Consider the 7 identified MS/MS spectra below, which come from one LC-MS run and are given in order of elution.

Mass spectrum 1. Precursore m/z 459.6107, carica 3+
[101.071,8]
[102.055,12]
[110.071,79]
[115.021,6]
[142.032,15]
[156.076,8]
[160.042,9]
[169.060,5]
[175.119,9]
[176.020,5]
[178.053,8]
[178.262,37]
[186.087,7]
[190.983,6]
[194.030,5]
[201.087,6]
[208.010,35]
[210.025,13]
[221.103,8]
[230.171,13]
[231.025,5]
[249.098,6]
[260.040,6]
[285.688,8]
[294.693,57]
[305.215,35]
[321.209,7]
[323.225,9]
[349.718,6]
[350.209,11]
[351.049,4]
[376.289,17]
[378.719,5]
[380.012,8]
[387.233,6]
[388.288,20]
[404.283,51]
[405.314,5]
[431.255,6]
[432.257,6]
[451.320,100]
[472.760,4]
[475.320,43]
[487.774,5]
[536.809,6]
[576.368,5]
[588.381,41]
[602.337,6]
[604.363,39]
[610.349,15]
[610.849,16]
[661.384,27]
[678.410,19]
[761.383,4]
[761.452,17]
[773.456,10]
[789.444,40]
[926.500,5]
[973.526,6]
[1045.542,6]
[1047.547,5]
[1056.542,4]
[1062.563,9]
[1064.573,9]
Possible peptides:
  (tmtpro)-VAEGQHK(tmtpro), 99%
Fragment matches:
[101.071,8] (imm Q)
[102.055,12] (imm E)
[110.071,79] (imm H)
[115.021,6] (?)
[142.032,15] (?)
[156.076,8] (?)
[160.042,9] (?)
[169.060,5] (?)
[175.119,9] (?)
[176.020,5] (?)
[178.053,8] (?)
[178.262,37] (?)
[186.087,7] (int(GQ))
[190.983,6] (?)
[194.030,5] (?)
[201.087,6] (int(AE))
[208.010,35] (?)
[210.025,13] (?)
[221.103,8] (?)
[230.171,13] (?)
[231.025,5] (?)
[249.098,6] (?)
[260.040,6] (?)
[285.688,8] (?)
[294.693,57] (y2++)
[305.215,35] (whole tag)
[321.209,7] (?)
[323.225,9] (?)
[349.718,6] (?)
[350.209,11] (y3-NH3++)
[351.049,4] (?)
[376.289,17] (a1)
[378.719,5] (y4-NH3++)
[380.012,8] (?)
[387.233,6] (y4++)
[388.288,20] (?)
[404.283,51] (b1)
[405.314,5] (?)
[431.255,6] (?)
[432.257,6] (?)
[451.320,100] (y1)
[472.760,4] (?)
[475.320,43] (b2)
[487.774,5] (?)
[536.809,6] (?)
[576.368,5] (a3)
[588.381,41] (y2)
[602.337,6] (?)
[604.363,39] (b3)
[610.349,15] (?)
[610.849,16] (?)
[661.384,27] (b4)
[678.410,19] (?)
[761.383,4] (?)
[761.452,17] (a5)
[773.456,10] (y4)
[789.444,40] (b5)
[926.500,5] (b6)
[973.526,6] (?)
[1045.542,6] (?)
[1047.547,5] (?)
[1056.542,4] (?)
[1062.563,9] (?)
[1064.573,9] (?)

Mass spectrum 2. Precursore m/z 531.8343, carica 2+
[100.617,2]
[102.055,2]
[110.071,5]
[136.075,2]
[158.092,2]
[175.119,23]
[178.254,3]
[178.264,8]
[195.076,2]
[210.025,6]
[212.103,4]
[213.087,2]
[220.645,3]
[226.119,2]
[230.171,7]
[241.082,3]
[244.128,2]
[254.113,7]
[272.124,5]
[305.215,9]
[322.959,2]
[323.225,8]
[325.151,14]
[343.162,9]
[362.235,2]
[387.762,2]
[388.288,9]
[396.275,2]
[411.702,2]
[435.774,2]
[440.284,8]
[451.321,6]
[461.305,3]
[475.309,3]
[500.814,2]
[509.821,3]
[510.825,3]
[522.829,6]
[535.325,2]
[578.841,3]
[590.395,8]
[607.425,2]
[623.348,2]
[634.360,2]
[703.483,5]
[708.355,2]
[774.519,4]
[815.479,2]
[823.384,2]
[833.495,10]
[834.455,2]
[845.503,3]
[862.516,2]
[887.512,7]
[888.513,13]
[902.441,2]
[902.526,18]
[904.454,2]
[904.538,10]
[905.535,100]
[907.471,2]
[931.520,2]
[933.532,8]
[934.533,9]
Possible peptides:
  (ac)-AGTALK(tmtpro)R, 98%
Fragment matches:
[100.617,2] (?)
[102.055,2] (?)
[110.071,5] (?)
[136.075,2] (?)
[158.092,2] (y1-NH3)
[175.119,23] (y1)
[178.254,3] (?)
[178.264,8] (?)
[195.076,2] (?)
[210.025,6] (?)
[212.103,4] (?)
[213.087,2] (?)
[220.645,3] (?)
[226.119,2] (?)
[230.171,7] (?)
[241.082,3] (?)
[244.128,2] (a3)
[254.113,7] (b3-H2O)
[272.124,5] (b3)
[305.215,9] (whole tag)
[322.959,2] (?)
[323.225,8] (?)
[325.151,14] (b4-H2O)
[343.162,9] (b4)
[362.235,2] (?)
[387.762,2] (y4-NH3++)
[388.288,9] (?)
[396.275,2] (y4++)
[411.702,2] (?)
[435.774,2] (b6-H2O++)
[440.284,8] (?)
[451.321,6] (?)
[461.305,3] (?)
[475.309,3] (y6++)
[500.814,2] (?)
[509.821,3] (?)
[510.825,3] (?)
[522.829,6] (p-H2O++)
[535.325,2] (?)
[578.841,3] (?)
[590.395,8] (y2-NH3)
[607.425,2] (y2)
[623.348,2] (?)
[634.360,2] (?)
[703.483,5] (y3-NH3)
[708.355,2] (?)
[774.519,4] (y4-NH3)
[815.479,2] (?)
[823.384,2] (?)
[833.495,10] (?)
[834.455,2] (?)
[845.503,3] (?)
[862.516,2] (?)
[887.512,7] (?)
[888.513,13] (?)
[902.441,2] (?)
[902.526,18] (?)
[904.454,2] (?)
[904.538,10] (?)
[905.535,100] (?)
[907.471,2] (?)
[931.520,2] (?)
[933.532,8] (?)
[934.533,9] (?)

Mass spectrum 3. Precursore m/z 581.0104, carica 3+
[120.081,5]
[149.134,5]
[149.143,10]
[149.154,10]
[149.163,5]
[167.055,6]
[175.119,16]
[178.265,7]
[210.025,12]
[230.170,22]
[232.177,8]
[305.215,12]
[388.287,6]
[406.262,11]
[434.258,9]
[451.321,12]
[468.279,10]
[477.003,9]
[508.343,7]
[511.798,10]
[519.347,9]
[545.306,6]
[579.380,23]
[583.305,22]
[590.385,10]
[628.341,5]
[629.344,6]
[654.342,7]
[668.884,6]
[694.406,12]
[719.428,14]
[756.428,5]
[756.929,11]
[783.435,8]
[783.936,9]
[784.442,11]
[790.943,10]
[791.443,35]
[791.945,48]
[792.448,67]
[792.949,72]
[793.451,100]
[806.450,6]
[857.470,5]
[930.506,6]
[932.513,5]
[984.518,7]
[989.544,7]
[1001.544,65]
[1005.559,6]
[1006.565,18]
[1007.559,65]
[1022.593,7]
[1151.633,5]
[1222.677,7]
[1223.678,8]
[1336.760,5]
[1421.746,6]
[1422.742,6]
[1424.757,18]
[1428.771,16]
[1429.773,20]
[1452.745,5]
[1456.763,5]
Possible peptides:
  (tmtpro)-TIAEANEK(tmtpro)TR, 90%
Fragment matches:
[120.081,5] (?)
[149.134,5] (?)
[149.143,10] (?)
[149.154,10] (?)
[149.163,5] (?)
[167.055,6] (?)
[175.119,16] (y1)
[178.265,7] (?)
[210.025,12] (?)
[230.170,22] (?)
[232.177,8] (?)
[305.215,12] (whole tag)
[388.287,6] (?)
[406.262,11] (b1)
[434.258,9] (?)
[451.321,12] (?)
[468.279,10] (?)
[477.003,9] (?)
[508.343,7] (?)
[511.798,10] (y6++)
[519.347,9] (b2)
[545.306,6] (?)
[579.380,23] (?)
[583.305,22] (?)
[590.385,10] (b3)
[628.341,5] (?)
[629.344,6] (?)
[654.342,7] (?)
[668.884,6] (?)
[694.406,12] (?)
[719.428,14] (b4)
[756.428,5] (?)
[756.929,11] (?)
[783.435,8] (?)
[783.936,9] (?)
[784.442,11] (?)
[790.943,10] (?)
[791.443,35] (?)
[791.945,48] (?)
[792.448,67] (?)
[792.949,72] (?)
[793.451,100] (?)
[806.450,6] (?)
[857.470,5] (?)
[930.506,6] (?)
[932.513,5] (?)
[984.518,7] (?)
[989.544,7] (?)
[1001.544,65] (?)
[1005.559,6] (y6-NH3)
[1006.565,18] (?)
[1007.559,65] (?)
[1022.593,7] (y6)
[1151.633,5] (y7)
[1222.677,7] (y8)
[1223.678,8] (y8 iso1)
[1336.760,5] (?)
[1421.746,6] (?)
[1422.742,6] (?)
[1424.757,18] (?)
[1428.771,16] (?)
[1429.773,20] (?)
[1452.745,5] (?)
[1456.763,5] (?)

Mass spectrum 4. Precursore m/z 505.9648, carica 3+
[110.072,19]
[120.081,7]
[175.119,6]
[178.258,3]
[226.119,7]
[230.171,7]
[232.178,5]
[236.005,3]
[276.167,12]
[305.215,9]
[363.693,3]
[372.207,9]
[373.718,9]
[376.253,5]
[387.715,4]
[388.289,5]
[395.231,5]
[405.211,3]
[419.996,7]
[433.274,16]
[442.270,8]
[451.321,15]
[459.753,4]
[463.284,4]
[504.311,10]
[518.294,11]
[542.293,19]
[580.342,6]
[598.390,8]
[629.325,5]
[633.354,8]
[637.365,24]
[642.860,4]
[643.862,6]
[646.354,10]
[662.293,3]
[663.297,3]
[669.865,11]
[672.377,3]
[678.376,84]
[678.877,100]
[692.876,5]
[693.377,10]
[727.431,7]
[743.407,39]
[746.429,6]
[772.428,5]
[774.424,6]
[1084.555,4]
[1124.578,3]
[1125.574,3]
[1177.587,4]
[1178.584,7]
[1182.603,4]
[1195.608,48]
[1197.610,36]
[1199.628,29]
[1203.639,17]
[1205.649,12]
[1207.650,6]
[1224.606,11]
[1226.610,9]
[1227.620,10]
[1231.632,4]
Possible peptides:
  (tmtpro)-AGAEREFK(tmtpro), 90%
Fragment matches:
[110.072,19] (?)
[120.081,7] (imm F)
[175.119,6] (?)
[178.258,3] (?)
[226.119,7] (?)
[230.171,7] (?)
[232.178,5] (?)
[236.005,3] (?)
[276.167,12] (?)
[305.215,9] (whole tag)
[363.693,3] (?)
[372.207,9] (?)
[373.718,9] (?)
[376.253,5] (b1)
[387.715,4] (?)
[388.289,5] (?)
[395.231,5] (b5++)
[405.211,3] (?)
[419.996,7] (?)
[433.274,16] (b2)
[442.270,8] (y4++)
[451.321,15] (y1)
[459.753,4] (b6++)
[463.284,4] (?)
[504.311,10] (b3)
[518.294,11] (?)
[542.293,19] (?)
[580.342,6] (?)
[598.390,8] (y2)
[629.325,5] (?)
[633.354,8] (b4)
[637.365,24] (?)
[642.860,4] (?)
[643.862,6] (?)
[646.354,10] (?)
[662.293,3] (?)
[663.297,3] (?)
[669.865,11] (?)
[672.377,3] (?)
[678.376,84] (?)
[678.877,100] (?)
[692.876,5] (?)
[693.377,10] (?)
[727.431,7] (y3)
[743.407,39] (?)
[746.429,6] (?)
[772.428,5] (b5-NH3)
[774.424,6] (?)
[1084.555,4] (?)
[1124.578,3] (?)
[1125.574,3] (?)
[1177.587,4] (?)
[1178.584,7] (?)
[1182.603,4] (?)
[1195.608,48] (?)
[1197.610,36] (?)
[1199.628,29] (?)
[1203.639,17] (?)
[1205.649,12] (?)
[1207.650,6] (?)
[1224.606,11] (?)
[1226.610,9] (?)
[1227.620,10] (?)
[1231.632,4] (?)

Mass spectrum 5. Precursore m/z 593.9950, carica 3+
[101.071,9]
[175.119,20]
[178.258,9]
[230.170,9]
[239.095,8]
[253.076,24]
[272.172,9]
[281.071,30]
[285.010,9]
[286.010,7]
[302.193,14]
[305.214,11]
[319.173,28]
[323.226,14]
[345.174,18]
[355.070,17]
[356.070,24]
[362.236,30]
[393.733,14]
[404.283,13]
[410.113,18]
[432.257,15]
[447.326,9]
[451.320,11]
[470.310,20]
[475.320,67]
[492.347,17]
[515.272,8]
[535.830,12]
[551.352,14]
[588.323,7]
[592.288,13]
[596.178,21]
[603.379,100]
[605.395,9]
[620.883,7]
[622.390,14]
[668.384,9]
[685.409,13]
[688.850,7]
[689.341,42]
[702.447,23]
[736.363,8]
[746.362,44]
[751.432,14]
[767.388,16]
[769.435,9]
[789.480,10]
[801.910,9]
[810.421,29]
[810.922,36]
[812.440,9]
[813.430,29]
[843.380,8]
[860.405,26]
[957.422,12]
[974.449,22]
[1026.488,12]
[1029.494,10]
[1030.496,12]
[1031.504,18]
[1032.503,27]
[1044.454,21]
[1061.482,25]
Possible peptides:
  (tmtpro)-VFAENETGLSRPR, 90%
Fragment matches:
[101.071,9] (?)
[175.119,20] (y1)
[178.258,9] (?)
[230.170,9] (?)
[239.095,8] (?)
[253.076,24] (?)
[272.172,9] (y2)
[281.071,30] (?)
[285.010,9] (?)
[286.010,7] (?)
[302.193,14] (?)
[305.214,11] (whole tag)
[319.173,28] (?)
[323.226,14] (?)
[345.174,18] (?)
[355.070,17] (?)
[356.070,24] (?)
[362.236,30] (?)
[393.733,14] (y7++)
[404.283,13] (b1)
[410.113,18] (?)
[432.257,15] (?)
[447.326,9] (?)
[451.320,11] (?)
[470.310,20] (?)
[475.320,67] (?)
[492.347,17] (?)
[515.272,8] (y9++)
[535.830,12] (?)
[551.352,14] (b2)
[588.323,7] (p-NH3+++)
[592.288,13] (?)
[596.178,21] (?)
[603.379,100] (?)
[605.395,9] (?)
[620.883,7] (?)
[622.390,14] (b3)
[668.384,9] (y6-NH3)
[685.409,13] (y6)
[688.850,7] (y12++)
[689.341,42] (?)
[702.447,23] (?)
[736.363,8] (?)
[746.362,44] (?)
[751.432,14] (b4)
[767.388,16] (?)
[769.435,9] (y7-NH3)
[789.480,10] (?)
[801.910,9] (?)
[810.421,29] (?)
[810.922,36] (?)
[812.440,9] (?)
[813.430,29] (?)
[843.380,8] (?)
[860.405,26] (?)
[957.422,12] (?)
[974.449,22] (?)
[1026.488,12] (?)
[1029.494,10] (?)
[1030.496,12] (?)
[1031.504,18] (?)
[1032.503,27] (?)
[1044.454,21] (?)
[1061.482,25] (?)

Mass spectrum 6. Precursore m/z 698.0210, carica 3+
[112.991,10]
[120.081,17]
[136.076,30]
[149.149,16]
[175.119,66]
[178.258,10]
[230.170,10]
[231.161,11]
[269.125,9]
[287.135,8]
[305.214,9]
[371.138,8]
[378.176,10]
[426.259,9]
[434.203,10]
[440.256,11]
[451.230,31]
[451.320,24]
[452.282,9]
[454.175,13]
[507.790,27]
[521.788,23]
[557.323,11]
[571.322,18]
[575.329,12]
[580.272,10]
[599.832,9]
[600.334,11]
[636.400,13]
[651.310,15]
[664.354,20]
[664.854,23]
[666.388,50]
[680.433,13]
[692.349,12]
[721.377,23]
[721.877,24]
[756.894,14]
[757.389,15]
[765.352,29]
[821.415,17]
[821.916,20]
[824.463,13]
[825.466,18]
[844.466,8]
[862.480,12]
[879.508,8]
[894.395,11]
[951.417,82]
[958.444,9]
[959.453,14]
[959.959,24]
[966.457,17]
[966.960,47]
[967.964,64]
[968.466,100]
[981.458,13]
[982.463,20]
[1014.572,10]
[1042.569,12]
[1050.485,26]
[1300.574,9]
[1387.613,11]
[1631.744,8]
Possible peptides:
  (tmtpro)-RMISSYVGENAEFER, 99%
Fragment matches:
[112.991,10] (?)
[120.081,17] (imm F)
[136.076,30] (imm Y)
[149.149,16] (?)
[175.119,66] (y1)
[178.258,10] (?)
[230.170,10] (?)
[231.161,11] (b1++)
[269.125,9] (?)
[287.135,8] (y2-NH3)
[305.214,9] (whole tag)
[371.138,8] (?)
[378.176,10] (?)
[426.259,9] (?)
[434.203,10] (y3-NH3)
[440.256,11] (b5++)
[451.230,31] (y3)
[451.320,24] (?)
[452.282,9] (?)
[454.175,13] (?)
[507.790,27] (?)
[521.788,23] (b6++)
[557.323,11] (?)
[571.322,18] (b7++)
[575.329,12] (b2-NH3)
[580.272,10] (y4)
[599.832,9] (b8++)
[600.334,11] (b8++ iso1)
[636.400,13] (?)
[651.310,15] (y5)
[664.354,20] (b9++)
[664.854,23] (b9++ iso1)
[666.388,50] (?)
[680.433,13] (?)
[692.349,12] (p-NH3+++)
[721.377,23] (b10++)
[721.877,24] (b10++ iso1)
[756.894,14] (b11++)
[757.389,15] (b11++ iso1)
[765.352,29] (y6)
[821.415,17] (b12++)
[821.916,20] (b12++ iso1)
[824.463,13] (?)
[825.466,18] (?)
[844.466,8] (?)
[862.480,12] (b5-NH3)
[879.508,8] (b5)
[894.395,11] (y7)
[951.417,82] (y8)
[958.444,9] (?)
[959.453,14] (?)
[959.959,24] (?)
[966.457,17] (?)
[966.960,47] (?)
[967.964,64] (?)
[968.466,100] (?)
[981.458,13] (?)
[982.463,20] (?)
[1014.572,10] (a6)
[1042.569,12] (b6)
[1050.485,26] (y9)
[1300.574,9] (y11)
[1387.613,11] (y12)
[1631.744,8] (y14)

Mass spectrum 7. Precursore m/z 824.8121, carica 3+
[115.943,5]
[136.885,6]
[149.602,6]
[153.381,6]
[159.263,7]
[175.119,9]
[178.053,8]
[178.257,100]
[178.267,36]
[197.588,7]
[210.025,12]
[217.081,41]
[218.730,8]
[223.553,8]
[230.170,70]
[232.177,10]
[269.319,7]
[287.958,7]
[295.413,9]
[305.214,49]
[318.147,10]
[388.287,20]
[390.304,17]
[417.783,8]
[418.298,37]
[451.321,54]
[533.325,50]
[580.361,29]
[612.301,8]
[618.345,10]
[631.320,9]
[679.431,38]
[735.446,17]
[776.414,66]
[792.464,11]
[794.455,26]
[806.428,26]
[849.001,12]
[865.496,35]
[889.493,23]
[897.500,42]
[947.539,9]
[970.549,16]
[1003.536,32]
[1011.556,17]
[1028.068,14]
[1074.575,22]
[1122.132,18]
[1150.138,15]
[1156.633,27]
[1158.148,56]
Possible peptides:
  (tmtpro)-LDQDINATK(tmtpro)ADVEK(tmtpro), 99%
Fragment matches:
[115.943,5] (?)
[136.885,6] (?)
[149.602,6] (?)
[153.381,6] (?)
[159.263,7] (?)
[175.119,9] (?)
[178.053,8] (?)
[178.257,100] (?)
[178.267,36] (?)
[197.588,7] (?)
[210.025,12] (?)
[217.081,41] (?)
[218.730,8] (?)
[223.553,8] (?)
[230.170,70] (?)
[232.177,10] (?)
[269.319,7] (?)
[287.958,7] (?)
[295.413,9] (?)
[305.214,49] (whole tag)
[318.147,10] (?)
[388.287,20] (?)
[390.304,17] (a1)
[417.783,8] (?)
[418.298,37] (b1)
[451.321,54] (y1)
[533.325,50] (b2)
[580.361,29] (y2)
[612.301,8] (?)
[618.345,10] (?)
[631.320,9] (?)
[679.431,38] (y3)
[735.446,17] (y8++)
[776.414,66] (b4)
[792.464,11] (y9++)
[794.455,26] (y4)
[806.428,26] (?)
[849.001,12] (y10++)
[865.496,35] (y5)
[889.493,23] (b5)
[897.500,42] (b11++)
[947.539,9] (?)
[970.549,16] (y12++)
[1003.536,32] (b6)
[1011.556,17] (b13++)
[1028.068,14] (y13++)
[1074.575,22] (b7)
[1122.132,18] (?)
[1150.138,15] (?)
[1156.633,27] (?)
[1158.148,56] (?)

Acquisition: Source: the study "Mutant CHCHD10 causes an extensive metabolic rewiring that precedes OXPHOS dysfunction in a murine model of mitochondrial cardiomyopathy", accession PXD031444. Sample species: Mus musculus. Sample conditions: material: heart. The digest was prepared with trypsin. The spectra come from Orbitrap Fusion Lumos, and fragmentation was by HCD.